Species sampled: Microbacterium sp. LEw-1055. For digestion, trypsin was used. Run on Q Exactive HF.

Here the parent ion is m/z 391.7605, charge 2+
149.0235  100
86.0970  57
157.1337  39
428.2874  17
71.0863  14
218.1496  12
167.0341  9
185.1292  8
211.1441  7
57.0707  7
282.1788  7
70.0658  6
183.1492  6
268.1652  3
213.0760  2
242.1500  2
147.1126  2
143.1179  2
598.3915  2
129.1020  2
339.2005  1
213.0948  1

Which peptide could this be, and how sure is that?
ALGIPLAK
Match confidence: 99%

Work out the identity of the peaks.
  147.1126 y1
  218.1496 y2
  428.2874 y4
  598.3915 y6
  185.1292 b2
  242.1500 b3
  129.1020 y1-18
  157.1337 a2
  183.1492 internal-IP-28
  211.1441 internal-IP
  268.1652 internal-GIP
  282.1788 internal-PLA
  70.0658 immonium P
  86.0970 immonium L/I

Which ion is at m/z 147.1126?
Peak at m/z 147.1126, assigned y1: the last residue (K), charge 1+.

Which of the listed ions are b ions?
b2 and b3.

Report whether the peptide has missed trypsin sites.
No, none.